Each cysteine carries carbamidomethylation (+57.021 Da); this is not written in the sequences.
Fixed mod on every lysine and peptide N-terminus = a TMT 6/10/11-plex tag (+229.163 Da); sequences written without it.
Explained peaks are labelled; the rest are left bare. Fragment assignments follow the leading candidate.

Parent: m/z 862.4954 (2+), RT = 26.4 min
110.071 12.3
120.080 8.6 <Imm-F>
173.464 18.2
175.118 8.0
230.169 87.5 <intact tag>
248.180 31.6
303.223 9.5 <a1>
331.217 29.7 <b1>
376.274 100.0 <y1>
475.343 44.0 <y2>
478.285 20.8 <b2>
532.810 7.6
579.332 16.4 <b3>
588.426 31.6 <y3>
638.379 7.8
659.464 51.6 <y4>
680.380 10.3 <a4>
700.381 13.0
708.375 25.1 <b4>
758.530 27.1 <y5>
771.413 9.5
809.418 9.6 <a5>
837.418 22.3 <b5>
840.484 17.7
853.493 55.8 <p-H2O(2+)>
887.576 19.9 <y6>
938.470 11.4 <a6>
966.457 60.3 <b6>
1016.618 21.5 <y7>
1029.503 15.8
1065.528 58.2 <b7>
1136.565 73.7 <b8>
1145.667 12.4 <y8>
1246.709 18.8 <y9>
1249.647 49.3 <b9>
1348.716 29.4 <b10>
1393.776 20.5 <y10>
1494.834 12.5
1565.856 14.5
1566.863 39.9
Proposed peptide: TFTEEEVALVK (confident, 99%)
Elemental formula: C73[13C]8H132N14[15N]2O24
Calculated monoisotopic mass: 1722.9809 Da
Precursor mass error: -2.7 ppm
Intensity explained: 82%
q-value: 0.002
Taxon: Chaetomium thermophilum
Residues whose order the peaks leave open: none

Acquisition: In terms of species, the sample is from Thermochaetoides thermophila. Sample details: strain: CGMCC 3.17990; material: mycelium; medium: CCM medium; time: 3 days growth; temperature: 30, 50 and 55 °C mixed in one TMT set; fraction: 11. The proteins had been digested by trypsin. Fragment spectra were generated by HCD and measured on Q Exactive Plus.